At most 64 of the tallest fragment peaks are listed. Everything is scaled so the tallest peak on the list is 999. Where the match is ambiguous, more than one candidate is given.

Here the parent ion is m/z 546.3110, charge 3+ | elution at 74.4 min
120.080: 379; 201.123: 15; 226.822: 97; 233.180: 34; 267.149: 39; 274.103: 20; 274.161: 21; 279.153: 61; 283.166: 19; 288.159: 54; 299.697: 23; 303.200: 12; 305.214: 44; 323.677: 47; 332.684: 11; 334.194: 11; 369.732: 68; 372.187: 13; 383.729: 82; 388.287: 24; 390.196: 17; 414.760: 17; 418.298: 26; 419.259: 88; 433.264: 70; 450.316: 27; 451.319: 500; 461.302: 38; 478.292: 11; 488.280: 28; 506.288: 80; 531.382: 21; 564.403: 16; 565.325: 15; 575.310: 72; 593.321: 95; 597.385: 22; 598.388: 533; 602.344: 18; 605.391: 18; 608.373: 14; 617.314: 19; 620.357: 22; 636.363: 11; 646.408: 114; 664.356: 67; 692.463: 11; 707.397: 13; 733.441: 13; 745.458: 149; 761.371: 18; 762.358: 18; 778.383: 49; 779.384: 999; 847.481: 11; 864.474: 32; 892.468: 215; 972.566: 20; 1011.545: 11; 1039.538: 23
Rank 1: (+304.21)-NSSADLFFK(+304.21)
Probability: 99%
Competing matches: n/a
Molecular formula: C63[13C]14H119N13[15N]4O21 | Share of listed intensity explained: 74% | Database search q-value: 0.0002 | Source protein: Uncharacterized protein (Bd3702, Q6MH56) | Position in protein: 305-313 | Stretches of unproven order: none
Assigned peaks: y1 = 451.319; y2 = 598.388; y2(2+) = 299.697; y3 = 745.458; b1 = 419.259; b2 = 506.288; b3 = 593.321; b4 = 664.356; b5 = 779.384; b6 = 892.468; b7 = 1039.538; b2-H2O = 488.280; b3-H2O = 575.310; b5-H2O = 761.371; b5-NH3 = 762.358; a2 = 478.292; a3 = 565.325; a4 = 636.363; a6 = 864.474; a7 = 1011.545; int SAD = 274.103; imm. F = 120.080; intact tag = 305.214
Likely also present: (+304.21)-DLSLNVQLK(+304.21) (3+), giving y2 = 564.403; b3 = 620.357; y3 = 692.463; b4 = 733.441; b5 = 847.481

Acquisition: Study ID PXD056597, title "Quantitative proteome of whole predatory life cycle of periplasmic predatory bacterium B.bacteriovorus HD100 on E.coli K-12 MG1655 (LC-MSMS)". Sample: Bdellovibrio bacteriovorus HD100. The sample: strain: HD100 and K-12 MG1655; material: cell pellet; genotype: wild type; medium: Ca/HEPES buffer. Protease for the digest: trypsin. The instrument in this experiment was Orbitrap Fusion Lumos.